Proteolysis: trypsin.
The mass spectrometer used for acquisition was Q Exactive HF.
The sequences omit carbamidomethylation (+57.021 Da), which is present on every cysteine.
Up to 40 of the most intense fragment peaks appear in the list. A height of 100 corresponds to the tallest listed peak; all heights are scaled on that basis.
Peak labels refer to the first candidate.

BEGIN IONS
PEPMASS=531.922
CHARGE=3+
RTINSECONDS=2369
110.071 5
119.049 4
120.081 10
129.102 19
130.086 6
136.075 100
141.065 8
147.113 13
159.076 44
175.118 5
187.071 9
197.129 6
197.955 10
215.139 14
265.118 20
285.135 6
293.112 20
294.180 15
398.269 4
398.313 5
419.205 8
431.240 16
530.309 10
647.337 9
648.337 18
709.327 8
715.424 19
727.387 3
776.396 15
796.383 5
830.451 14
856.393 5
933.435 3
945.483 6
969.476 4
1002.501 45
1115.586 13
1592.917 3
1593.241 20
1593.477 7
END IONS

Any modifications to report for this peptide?
None to report.

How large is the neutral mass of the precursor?
It comes to 1592.744 Da, via (m/z − 1.00728) × 3.

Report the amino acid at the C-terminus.
K (lysine).

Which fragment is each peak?
147.11 (y1); 294.18 (y2); 431.24 (y3); 530.31 (y4); 715.42 (y6); 830.45 (y7); 945.48 (y8); 1002.50 (y9); 1115.59 (y10); 187.07 (b2); 129.10 (y1-H2O); 130.09 (y1-NH3); 159.08 (a2); 265.12 (internal YE-CO); 285.14 (internal HF); 293.11 (internal YE); 110.07 (Imm-H); 120.08 (Imm-F); 136.08 (Imm-Y)

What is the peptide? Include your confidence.
DAYELGDDGKVHFK, near certain

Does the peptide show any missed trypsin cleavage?
Count: 1. Location: after K10.

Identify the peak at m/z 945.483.
m/z 945.483 represents y8, namely the last 8 residues (DDGKVHFK), charge 1+.

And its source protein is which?
Putative heat shock protein (G4V8X9), residues 246 to 259.

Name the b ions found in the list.
b2.